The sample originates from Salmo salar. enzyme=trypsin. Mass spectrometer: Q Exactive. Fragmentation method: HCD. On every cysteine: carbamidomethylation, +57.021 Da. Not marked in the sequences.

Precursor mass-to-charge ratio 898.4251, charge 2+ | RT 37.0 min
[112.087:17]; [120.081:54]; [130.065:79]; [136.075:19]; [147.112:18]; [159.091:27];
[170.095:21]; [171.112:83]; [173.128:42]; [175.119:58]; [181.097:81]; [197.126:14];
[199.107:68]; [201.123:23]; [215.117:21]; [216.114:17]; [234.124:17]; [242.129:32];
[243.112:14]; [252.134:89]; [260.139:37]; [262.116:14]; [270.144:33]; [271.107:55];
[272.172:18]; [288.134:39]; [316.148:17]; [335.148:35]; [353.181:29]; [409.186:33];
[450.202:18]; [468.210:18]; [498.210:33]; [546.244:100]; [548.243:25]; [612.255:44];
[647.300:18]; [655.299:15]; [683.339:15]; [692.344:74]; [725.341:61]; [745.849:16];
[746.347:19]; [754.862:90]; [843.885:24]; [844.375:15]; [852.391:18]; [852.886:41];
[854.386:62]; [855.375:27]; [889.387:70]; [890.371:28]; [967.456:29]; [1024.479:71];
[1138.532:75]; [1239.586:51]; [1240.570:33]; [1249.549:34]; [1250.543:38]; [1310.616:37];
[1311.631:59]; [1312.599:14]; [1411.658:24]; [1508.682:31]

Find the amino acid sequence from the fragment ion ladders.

A precursor at m/z 898.4251 with charge 2+ means a neutral mass of 1794.836 Da.

y ladder (C-terminus first), start = water + proton (19.018):
y1 175.119: +156.101 = R
y2 335.148: +160.029 = C(+57.02)
y3 498.210: +163.062 = Y
y4 612.255: +114.045 = N
y5 725.341: +113.086 = L/I
y6 854.386: +129.045 = E
y7 967.456: +113.070 = L/I
y8 1024.479: +57.023 = G
y9 1138.532: +114.053 = N
y10 1239.586: +101.054 = T
y11 1310.616: +71.030 = A
y12 1411.658: +101.042 = T
Step from the last y ion to MH+: 384.18 = an unresolved gap

Sequence with mass gaps: [384.18 Da]TATNGLELNYCR. Leu and Ile weigh the same, so both are written L.

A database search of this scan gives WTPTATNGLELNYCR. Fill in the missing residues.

Gap 384.18 -> WTP (384.180)
Calculated mass 1794.836 Da; observed 1794.836 Da.

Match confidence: 0.99
Fragment assignments: R-NH3 immonium at 112.087; Y immonium at 136.075; W immonium at 159.091; y1 at 175.119; PTA-H2O internal at 252.134; a2 at 260.139; PTA internal at 270.144; b2 at 288.134; y2 at 335.148; y3 at 498.210; y4 at 612.255; y11-NH3 2+ at 647.300; y5 at 725.341; y13-H2O 2+ at 745.849; y13-NH3 2+ at 746.347; y13 2+ at 754.862; y6 at 854.386; y7 at 967.456; y8 at 1024.479; y9 at 1138.532; y10 at 1239.586; y11 at 1310.616; y12 at 1411.658